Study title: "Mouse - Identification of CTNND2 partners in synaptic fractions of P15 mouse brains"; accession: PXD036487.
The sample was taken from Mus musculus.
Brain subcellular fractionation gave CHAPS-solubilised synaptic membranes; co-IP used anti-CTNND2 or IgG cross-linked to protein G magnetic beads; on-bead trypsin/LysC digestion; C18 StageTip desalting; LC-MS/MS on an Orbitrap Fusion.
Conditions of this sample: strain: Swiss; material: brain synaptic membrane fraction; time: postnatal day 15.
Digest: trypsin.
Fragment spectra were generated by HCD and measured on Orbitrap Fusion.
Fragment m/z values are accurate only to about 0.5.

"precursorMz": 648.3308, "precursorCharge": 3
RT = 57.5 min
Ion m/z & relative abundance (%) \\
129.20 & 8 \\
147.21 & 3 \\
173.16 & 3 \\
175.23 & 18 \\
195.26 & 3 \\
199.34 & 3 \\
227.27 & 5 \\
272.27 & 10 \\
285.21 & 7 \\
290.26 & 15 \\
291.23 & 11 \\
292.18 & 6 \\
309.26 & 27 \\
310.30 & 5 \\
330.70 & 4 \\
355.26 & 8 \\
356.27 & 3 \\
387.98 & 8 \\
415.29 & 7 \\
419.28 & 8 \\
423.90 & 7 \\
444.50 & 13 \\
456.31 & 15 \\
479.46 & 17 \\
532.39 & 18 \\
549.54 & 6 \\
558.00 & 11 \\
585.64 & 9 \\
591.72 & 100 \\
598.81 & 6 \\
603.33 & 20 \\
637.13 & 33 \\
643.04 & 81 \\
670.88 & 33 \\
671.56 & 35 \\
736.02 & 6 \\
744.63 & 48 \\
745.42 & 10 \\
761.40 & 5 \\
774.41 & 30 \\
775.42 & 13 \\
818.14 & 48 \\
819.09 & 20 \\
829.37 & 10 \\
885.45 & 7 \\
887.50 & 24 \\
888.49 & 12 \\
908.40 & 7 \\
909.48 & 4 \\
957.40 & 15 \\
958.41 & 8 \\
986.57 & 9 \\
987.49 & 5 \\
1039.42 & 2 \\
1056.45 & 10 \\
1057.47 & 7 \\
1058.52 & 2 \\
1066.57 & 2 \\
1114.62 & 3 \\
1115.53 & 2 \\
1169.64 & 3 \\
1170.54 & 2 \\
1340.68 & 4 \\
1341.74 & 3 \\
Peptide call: NGHFFPEQVLNKIEDR
Probability correct: 0.99
Mods: none
Monoisotopic mass: 1941.9697 Da
Precursor mass error: +0.4 ppm
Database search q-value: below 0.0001
Order taken from the database: N1-G2, P6-E7
Peak labels:
175.23,y1 +R
290.26,y2 +D
419.28,y3 +E
532.39,y4 +I
330.70,y5(2+) +K
774.41,y6 +N
387.98,y6(2+)
887.50,y7 +L
444.50,y7(2+)
986.57,y8 +V
1114.62,y9 +Q
558.00,y9(2+)
1340.68,y11 +PE
670.88,y11(2+)
744.63,y12(2+) +F
818.14,y13(2+) +F
591.72,y14(3+) +H
309.26,b3 +NGH
456.31,b4 +F
603.33,b5 +F
829.37,b7 +PE
957.40,b8 +Q
479.46,b8(2+)
1056.45,b9 +V
1169.64,b10 +L
272.27,y2-H2O
585.64,b10(2+) or y14-H2O(3+)
775.42,y6 isotope
888.49,y7 isotope
958.41,b8 isotope
987.49,y8 isotope
1057.47,b9 isotope
1115.53,y9 isotope
1170.54,b10 isotope
1341.74,y11 isotope